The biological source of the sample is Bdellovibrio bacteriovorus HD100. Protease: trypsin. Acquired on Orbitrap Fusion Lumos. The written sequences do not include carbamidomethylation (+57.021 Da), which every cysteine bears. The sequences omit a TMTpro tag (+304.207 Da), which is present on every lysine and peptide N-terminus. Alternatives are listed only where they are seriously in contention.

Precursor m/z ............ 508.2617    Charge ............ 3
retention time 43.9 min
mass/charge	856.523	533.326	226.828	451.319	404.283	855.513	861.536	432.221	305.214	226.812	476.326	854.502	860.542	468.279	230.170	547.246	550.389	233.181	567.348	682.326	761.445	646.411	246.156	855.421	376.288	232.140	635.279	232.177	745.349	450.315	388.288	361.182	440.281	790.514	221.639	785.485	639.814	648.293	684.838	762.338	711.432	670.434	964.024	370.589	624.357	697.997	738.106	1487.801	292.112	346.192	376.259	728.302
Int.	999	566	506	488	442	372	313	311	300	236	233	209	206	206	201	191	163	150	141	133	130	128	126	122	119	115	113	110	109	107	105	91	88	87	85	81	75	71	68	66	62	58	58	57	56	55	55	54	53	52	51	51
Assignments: 232.14 -> y2 +GR, 361.18 -> y3 +E, 432.22 -> y4 +A, 547.25 -> y5 +D, 648.29 -> y6 +T, 762.34 -> y7 +N, 404.28 -> b1 +V, 533.33 -> b2 +E, 646.41 -> b3 +I, 376.29 -> a1, 305.21 -> whole tag
Likeliest peptide: VEIDNTDAEGR
Conf.: firm
Precursor mass error: +2.4 ppm
Matched intensity: 27%
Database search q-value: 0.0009
Order taken from the database: G10-R11